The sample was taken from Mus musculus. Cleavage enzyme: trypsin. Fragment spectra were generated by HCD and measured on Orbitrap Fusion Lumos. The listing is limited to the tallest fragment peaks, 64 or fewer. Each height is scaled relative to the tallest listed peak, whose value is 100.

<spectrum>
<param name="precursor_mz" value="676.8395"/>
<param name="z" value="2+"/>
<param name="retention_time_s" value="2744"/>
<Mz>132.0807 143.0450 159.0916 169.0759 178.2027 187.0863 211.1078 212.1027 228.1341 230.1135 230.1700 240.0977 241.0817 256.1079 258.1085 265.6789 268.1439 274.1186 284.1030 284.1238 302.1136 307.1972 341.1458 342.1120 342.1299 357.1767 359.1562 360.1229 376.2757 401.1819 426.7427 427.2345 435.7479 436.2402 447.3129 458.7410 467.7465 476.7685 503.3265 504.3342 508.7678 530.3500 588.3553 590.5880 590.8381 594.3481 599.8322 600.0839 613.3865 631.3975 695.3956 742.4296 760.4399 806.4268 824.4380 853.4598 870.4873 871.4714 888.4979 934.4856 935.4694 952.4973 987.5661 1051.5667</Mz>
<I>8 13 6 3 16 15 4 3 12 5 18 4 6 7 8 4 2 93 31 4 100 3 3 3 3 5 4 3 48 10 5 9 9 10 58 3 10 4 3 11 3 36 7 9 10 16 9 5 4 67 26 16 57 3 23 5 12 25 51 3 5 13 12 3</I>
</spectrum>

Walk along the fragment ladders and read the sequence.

With m/z 676.8395 and charge 2+, the precursor has a neutral mass of 1351.664 Da.

In the y series, reading runs from the C-terminus and begins at water plus a proton (19.018):
y1 376.2757: +357.2579 = K(+229.16)
y2 447.3129: +71.0372 = A
y3 594.3481: +147.0352 = M(+15.99)
y4 695.3956: +101.0475 = T
y5 824.4380: +129.0424 = E
y6 952.4973: +128.0593 = Q
y7 1051.5667: +99.0694 = V
From: last y ion; to: whole peptide (MH+); difference: 301.11 = possibly D + W

b ions, from the N-terminus, starting at a proton (1.007):
b2 302.1136: +301.1063 = possibly D + W
b3 401.1819: +99.0683 = V

Reading, N- to C-terminus: [301.1063]VQETM[Oxidation]AK[TMT6plex] (unresolved stretches are given as masses).

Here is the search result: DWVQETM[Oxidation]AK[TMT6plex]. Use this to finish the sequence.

301.1063: DW, 301.106 by calculation
Total: 1351.664 Da calculated, 1351.664 Da from the precursor.

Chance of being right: 0.99
Peak labels: 159.0916 [W immonium], 228.1341 [internal-VQ], 230.1135 [internal-QE-CO], 230.1700 [cleaved tag], 240.0977 [internal-QE-H2O], 258.1085 [internal-QE], 274.1186 [a2+], 284.1030 [b2-H2O+], 302.1136 [b2+], 341.1458 [internal-QET-H2O], 357.1767 [internal-VQE], 359.1562 [internal-QET], 376.2757 [y1+], 401.1819 [b3+], 447.3129 [y2+], 467.7465 [y6-H2O++], 530.3500 [y3-CH4SO+], 594.3481 [y3+], 631.3975 [y4-CH4SO+], 695.3956 [y4+], 760.4399 [y5-CH4SO+], 806.4268 [y5-H2O+], 824.4380 [y5+], 888.4979 [y6-CH4SO+], 934.4856 [y6-H2O+], 935.4694 [y6-NH3+], 952.4973 [y6+], 987.5661 [y7-CH4SO+], 1051.5667 [y7+]